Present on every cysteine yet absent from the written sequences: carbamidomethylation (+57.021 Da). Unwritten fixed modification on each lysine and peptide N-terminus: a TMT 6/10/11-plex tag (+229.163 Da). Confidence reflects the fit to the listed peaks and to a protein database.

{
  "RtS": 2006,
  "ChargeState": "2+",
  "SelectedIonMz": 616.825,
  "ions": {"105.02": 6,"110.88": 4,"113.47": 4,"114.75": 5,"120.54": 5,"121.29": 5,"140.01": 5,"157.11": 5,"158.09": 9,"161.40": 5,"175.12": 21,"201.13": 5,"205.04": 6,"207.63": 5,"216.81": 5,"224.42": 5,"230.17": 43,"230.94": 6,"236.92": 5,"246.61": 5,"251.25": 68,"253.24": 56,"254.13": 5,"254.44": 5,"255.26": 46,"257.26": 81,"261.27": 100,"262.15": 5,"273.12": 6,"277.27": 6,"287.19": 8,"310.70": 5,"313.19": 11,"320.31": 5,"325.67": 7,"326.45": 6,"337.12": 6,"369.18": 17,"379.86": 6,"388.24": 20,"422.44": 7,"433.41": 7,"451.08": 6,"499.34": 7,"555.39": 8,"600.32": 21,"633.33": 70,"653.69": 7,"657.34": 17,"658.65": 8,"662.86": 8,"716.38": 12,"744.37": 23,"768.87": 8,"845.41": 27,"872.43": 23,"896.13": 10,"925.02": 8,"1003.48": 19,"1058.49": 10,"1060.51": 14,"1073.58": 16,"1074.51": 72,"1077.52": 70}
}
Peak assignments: y1 +R (175.12), y2 +S (262.15), y6 (633.33), y8 +PD (845.41), b1 +G (287.19), b2 +T (388.24), b4 +PD (600.32), b5 +G (657.34), b6 +S (744.37), b7 +Q (872.43), y1-H2O (157.11), y1-NH3 (158.09), a6 (716.38), int(GSQ) (273.12), tag ion (230.17)
Best candidate: GTPDGSQVSR
Chance of being right: 99%
Mods: only the fixed ones
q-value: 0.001
Neutral mass: 1231.635 Da
Order not shown by the fragments: P3-D4

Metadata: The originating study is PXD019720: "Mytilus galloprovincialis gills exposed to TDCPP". Species: Mytilus galloprovincialis. Sample details: run type: fraction series; material: gills; mixed conditions: control, solvent control (acetone) and TDCPP 10 µg/L at 7 and 28 days; extract: high pH reversed-phase peptide fraction; fraction: fraction 2. Protein digestion was performed with trypsin. Source instrument: LTQ Orbitrap Elite.